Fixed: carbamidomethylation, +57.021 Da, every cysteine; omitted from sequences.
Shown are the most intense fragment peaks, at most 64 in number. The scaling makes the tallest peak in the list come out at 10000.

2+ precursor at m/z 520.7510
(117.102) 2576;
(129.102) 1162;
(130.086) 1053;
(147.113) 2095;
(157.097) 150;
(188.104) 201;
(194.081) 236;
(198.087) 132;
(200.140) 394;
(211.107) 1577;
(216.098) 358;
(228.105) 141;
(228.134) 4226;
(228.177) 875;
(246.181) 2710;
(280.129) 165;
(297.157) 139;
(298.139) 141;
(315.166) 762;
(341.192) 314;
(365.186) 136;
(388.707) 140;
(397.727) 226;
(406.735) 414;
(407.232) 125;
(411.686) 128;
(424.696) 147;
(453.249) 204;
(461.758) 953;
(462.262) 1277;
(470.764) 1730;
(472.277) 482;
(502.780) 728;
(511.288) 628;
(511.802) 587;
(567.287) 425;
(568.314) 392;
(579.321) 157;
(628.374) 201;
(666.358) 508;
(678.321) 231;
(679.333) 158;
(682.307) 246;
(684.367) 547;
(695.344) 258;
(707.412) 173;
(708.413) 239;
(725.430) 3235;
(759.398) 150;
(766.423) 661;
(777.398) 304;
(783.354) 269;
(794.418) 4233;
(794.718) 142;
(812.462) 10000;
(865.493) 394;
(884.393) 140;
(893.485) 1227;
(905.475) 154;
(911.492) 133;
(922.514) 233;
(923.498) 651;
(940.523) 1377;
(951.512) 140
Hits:
- VGTTSETMSK (probable, 90%)
PTMs: none
Formula: C41H73N11O18S
Calculated mass: 1039.4856 Da
Error: +1.8 ppm
Bond coverage: 6 of 9
Precursor neutral mass: 1039.487 Da
Stretches of unproven order: V1-G2, E6-T7, M8-S9
What each peak is:
ion	m/z
y1 +K	147.113
y3 +MS	365.186
y5 2+ +ET	298.139
y6 +S	682.307
y7 +T	783.354
b2 +VG	157.097
y1-NH3	130.086
a2	129.102
Looks chimeric with: VQSPRPEVK, charge 2, m/z 520.30; its peaks: b2 228.134, y2 246.181, b3 315.166, y4 472.277, y5 628.374, y6 725.430, b7 794.418, y7 812.462, b8 893.485, y8 940.523

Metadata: The sample analysed here came from Equus caballus. Sample details: material: seminal plasma. The sample was digested using trypsin. The instrument was Q Exactive HF, and the fragmentation method was HCD.